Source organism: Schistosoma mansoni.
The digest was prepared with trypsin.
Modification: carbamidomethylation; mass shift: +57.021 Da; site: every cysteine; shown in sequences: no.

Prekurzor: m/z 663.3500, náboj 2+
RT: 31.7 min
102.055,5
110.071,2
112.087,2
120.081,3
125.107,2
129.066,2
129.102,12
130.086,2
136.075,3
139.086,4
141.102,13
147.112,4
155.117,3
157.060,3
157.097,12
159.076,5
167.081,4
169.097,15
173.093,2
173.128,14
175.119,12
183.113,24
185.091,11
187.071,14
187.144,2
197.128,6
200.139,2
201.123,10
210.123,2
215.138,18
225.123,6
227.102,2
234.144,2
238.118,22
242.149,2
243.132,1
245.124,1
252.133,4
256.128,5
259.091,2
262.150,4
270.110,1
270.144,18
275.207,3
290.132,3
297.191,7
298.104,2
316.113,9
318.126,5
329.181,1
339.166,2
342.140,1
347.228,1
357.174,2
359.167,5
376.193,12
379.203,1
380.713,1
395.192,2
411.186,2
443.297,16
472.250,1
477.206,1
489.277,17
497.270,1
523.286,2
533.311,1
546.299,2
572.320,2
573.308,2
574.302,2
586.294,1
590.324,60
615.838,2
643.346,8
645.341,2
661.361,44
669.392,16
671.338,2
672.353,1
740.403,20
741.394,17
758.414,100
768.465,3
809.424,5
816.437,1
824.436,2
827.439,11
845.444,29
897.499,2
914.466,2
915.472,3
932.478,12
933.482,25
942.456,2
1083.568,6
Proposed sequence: EIGEEVPEPAKK, confident
Mods: none
Chemical formula: C58H96N14O21
Calculated mass: 1324.6874 Da
Precursor mass error: -1.5 ppm
Bonds covered: 7 of 11
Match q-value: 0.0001
Neutral mass: 1324.685 Da
Order not fixed by the main ion series: E1-I2, G3-E4, P7-E8, P9-A10
Fragment matches:
102.055 → a(1)
129.102 → y(1)-H2O
130.086 → y(1)-NH3
147.112 → y(1)
215.138 → a(2)
225.123 → b(2)-H2O
243.132 → b(2)
275.207 → y(2)
411.186 → b(4)-H2O
443.297 → y(4)
590.324 → y(11)-NH3²⁺
669.392 → y(6)
768.465 → y(7)
897.499 → y(8)
1083.568 → y(10)